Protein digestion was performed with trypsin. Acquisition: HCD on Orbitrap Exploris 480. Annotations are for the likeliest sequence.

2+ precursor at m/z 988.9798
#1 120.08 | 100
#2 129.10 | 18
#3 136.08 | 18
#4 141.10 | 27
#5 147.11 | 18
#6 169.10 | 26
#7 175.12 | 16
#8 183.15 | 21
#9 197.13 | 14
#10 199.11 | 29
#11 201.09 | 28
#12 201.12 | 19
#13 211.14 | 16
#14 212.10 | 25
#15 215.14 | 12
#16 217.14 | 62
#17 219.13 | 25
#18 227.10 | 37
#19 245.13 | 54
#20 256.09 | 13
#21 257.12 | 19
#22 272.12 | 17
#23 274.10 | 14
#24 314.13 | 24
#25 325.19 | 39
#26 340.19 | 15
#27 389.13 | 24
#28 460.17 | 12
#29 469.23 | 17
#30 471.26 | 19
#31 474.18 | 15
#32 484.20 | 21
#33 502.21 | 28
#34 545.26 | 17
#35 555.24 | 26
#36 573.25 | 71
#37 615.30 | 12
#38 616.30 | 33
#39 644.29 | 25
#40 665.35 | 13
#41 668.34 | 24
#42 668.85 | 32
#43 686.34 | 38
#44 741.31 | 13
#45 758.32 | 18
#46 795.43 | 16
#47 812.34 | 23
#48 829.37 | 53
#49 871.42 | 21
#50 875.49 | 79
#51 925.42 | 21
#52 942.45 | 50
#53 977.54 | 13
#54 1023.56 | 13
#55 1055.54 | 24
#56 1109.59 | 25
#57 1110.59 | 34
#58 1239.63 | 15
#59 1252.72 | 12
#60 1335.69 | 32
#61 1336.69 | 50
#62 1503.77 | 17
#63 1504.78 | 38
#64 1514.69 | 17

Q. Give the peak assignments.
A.
219.13: y2 +LS
1503.77: y15
201.09: b2 +AE
272.12: b3 +A
474.18: b5 +SD
573.25: b6 +V
644.29: b7 +A
829.37: b9 +NA
942.45: b10 +I
1055.54: b11 +L
1514.69: b16
201.12: y2-H2O
555.24: b6-H2O
741.31: b8-NH3
812.34: b9-NH3
925.42: b10-NH3
545.26: a6
616.30: a7
256.09: ASD-H2O internal
257.12: ANA internal
274.10: ASD internal
389.13: DGTD internal

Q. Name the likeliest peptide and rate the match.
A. AEASDVANAILDGTDAIMLS [99%]

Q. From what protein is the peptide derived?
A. Pyruvate kinase (pyk, A0A857DJ57), residues 291 to 310.

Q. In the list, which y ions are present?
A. y2 and y15.

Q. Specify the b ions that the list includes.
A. b2, b3, b5, b6, b7, b9, b10, b11 and b16.

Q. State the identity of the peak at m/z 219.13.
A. The identity of the m/z 219.13 peak is y2: the last 2 residues (LS), charge 1+.